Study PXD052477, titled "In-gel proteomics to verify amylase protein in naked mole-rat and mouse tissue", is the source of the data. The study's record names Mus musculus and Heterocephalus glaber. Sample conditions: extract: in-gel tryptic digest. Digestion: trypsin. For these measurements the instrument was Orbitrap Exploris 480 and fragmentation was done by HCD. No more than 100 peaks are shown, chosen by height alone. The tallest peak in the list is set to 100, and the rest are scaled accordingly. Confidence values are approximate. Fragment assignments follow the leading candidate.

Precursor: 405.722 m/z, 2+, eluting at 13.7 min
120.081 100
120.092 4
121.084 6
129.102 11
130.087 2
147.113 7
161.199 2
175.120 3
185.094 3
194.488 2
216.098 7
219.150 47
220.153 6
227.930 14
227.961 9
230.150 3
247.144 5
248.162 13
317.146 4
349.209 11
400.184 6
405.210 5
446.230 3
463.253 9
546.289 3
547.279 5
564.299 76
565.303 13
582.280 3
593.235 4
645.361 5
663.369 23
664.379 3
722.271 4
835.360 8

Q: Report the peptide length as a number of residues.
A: It has 7 residues.

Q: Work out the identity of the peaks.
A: y_1 (147.113), y_2 (248.162), y_3 (349.209), y_4 (463.253), y_5 (564.299), y_6 (663.369), b_2 (247.144), y_1-H2O (129.102), y_1-NH3 (130.087), y_2-H2O (230.150), y_4-NH3 (446.230), y_5-H2O (546.289), y_5-NH3 (547.279), y_6-H2O (645.361), a_2 (219.150), int. TN (216.098), int. TNT (317.146), immonium F (120.081), immonium F isotope (121.084), a_2 isotope (220.153), y_5 isotope (565.303)

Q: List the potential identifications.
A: FVTNTTK (confidence 0.99)

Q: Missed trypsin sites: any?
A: No missed cleavages.

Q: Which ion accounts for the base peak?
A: The signal at m/z 120.081 corresponds to immonium F, namely the immonium ion of phenylalanine.

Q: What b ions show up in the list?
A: b2.

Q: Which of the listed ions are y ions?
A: y1, y2, y3, y4, y5 and y6.